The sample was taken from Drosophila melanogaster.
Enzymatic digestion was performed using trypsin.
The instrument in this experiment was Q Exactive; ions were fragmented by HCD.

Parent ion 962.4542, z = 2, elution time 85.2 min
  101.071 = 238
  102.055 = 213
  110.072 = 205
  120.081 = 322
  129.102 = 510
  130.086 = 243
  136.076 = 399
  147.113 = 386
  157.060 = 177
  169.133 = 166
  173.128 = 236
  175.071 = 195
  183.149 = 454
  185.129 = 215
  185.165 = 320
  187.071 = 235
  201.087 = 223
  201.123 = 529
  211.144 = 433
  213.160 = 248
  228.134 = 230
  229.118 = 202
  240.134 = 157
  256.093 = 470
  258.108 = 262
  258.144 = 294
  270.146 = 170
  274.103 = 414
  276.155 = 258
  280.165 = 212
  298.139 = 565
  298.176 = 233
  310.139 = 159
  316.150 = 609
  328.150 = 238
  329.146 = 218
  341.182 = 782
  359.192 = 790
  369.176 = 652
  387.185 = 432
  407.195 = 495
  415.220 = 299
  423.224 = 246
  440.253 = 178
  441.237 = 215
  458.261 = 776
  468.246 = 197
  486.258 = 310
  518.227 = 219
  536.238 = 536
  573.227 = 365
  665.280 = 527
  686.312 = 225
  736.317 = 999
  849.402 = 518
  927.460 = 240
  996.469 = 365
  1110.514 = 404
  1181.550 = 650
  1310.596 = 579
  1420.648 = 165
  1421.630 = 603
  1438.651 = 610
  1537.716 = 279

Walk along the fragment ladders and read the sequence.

For the precursor at m/z 962.4542 in charge state 2+, the neutral mass is 1922.894 Da.

y series | from C-terminus | start H2O + H+ (19.018):
y1 147.113: +128.095 = K
y2 276.155: +129.042 = E
y3 407.195: +131.040 = M
y4 536.238: +129.043 = E
y5 665.280: +129.042 = E
y6 736.317: +71.037 = A
y7 849.402: +113.085 = L/I
y8 996.469: +147.067 = F
y9 1110.514: +114.045 = N
y10 1181.550: +71.036 = A
y11 1310.596: +129.046 = E
y12 1438.651: +128.055 = Q
y13 1537.716: +99.065 = V
MH+ - last y ion: 386.19 = an open gap

With a proton (1.007) as the starting point, the b ladder from the N-terminus reads:
b? 187.071: +186.064 = a gap that may be W, or A + D, or E + G (this step gives no order)
b? 274.103: +87.032 = S
b? 387.185: +113.082 = L/I
b? 486.258: +99.073 = V

So far the sequence reads <gap 186.064>SLVQEANFLAEEMEK, with masses in place of the unread parts. Leu and Ile weigh the same, so both are written L.

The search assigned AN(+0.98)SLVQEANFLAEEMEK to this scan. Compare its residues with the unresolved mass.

- AN(+0.98): calculated 186.064, observed 186.064
The peptide's calculated mass is 1922.893 Da.

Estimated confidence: confident, 98%
Fragment assignments:
101.071 Q immonium
102.055 E immonium
120.081 F immonium
129.102 y1-H2O+
130.086 y1-NH3+
147.113 y1+
173.128 internal-SL-CO
185.129 internal-LA
185.165 internal-LV-CO
187.071 b2+
201.087 internal-EA
201.123 internal-SL
213.160 internal-LV
228.134 internal-VQ
256.093 b3-H2O+
258.108 internal-QE
258.144 y2-H2O+
274.103 b3+
276.155 y2+
298.139 internal-N(+0.98)SL-H2O
316.150 internal-N(+0.98)SL
329.146 internal-QEA
359.192 a4+
369.176 b4-H2O+
387.185 b4+
407.195 y3+
415.220 internal-N(+0.98)SLV
458.261 a5+
468.246 b5-H2O+
486.258 b5+
518.227 y4-H2O+
536.238 y4+
665.280 y5+
736.317 y6+
849.402 y7+
996.469 y8+
1110.514 y9+
1181.550 y10+
1310.596 y11+
1420.648 y12-H2O+
1421.630 y12-NH3+
1438.651 y12+
1537.716 y13+